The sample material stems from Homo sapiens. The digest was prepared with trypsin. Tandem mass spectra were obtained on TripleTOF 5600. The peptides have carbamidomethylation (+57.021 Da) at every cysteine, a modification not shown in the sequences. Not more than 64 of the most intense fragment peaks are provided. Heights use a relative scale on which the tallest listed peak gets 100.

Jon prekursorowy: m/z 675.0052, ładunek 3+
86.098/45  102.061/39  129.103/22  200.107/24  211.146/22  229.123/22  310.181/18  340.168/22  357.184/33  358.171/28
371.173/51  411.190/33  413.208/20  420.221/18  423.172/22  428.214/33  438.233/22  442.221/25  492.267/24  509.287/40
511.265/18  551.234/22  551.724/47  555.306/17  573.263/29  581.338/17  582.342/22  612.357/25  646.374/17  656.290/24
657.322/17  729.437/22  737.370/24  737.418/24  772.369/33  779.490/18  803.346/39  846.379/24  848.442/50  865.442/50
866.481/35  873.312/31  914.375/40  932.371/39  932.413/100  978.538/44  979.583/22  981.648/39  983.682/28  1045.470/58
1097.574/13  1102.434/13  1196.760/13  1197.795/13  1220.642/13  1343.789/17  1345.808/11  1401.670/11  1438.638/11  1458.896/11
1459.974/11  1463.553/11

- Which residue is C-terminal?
  Residue: lysine (K).

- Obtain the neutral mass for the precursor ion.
  That works out to 2021.994 Da: (m/z − 1.00728) × 3.

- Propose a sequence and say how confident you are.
  - CPLAMTEELLQDLAQYK [almost certain]

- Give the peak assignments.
  m/z 86.098: immonium L/I
m/z 129.103: y1-H2O
m/z 310.181: y2
m/z 371.173: b3
m/z 420.221: y3-H2O
m/z 428.214: internal-QDLA
m/z 438.233: y3
m/z 442.221: b4
m/z 573.263: b5
m/z 656.290: b6-H2O
m/z 737.370: y6
m/z 803.346: b7
m/z 865.442: y7
m/z 914.375: b8-H2O
m/z 932.371: b8
m/z 978.538: y8
m/z 1045.470: b9
m/z 1220.642: y10

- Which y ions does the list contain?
  y2, y3, y6, y7, y8 and y10.

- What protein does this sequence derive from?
  Protein SDA1 homolog (SDAD1, Q9NVU7), residues 405 to 421.

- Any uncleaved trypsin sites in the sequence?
  No, none.

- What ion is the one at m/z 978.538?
  For m/z 978.538, the assignment is y8: the last 8 residues (LQDLAQYK), charge 1+.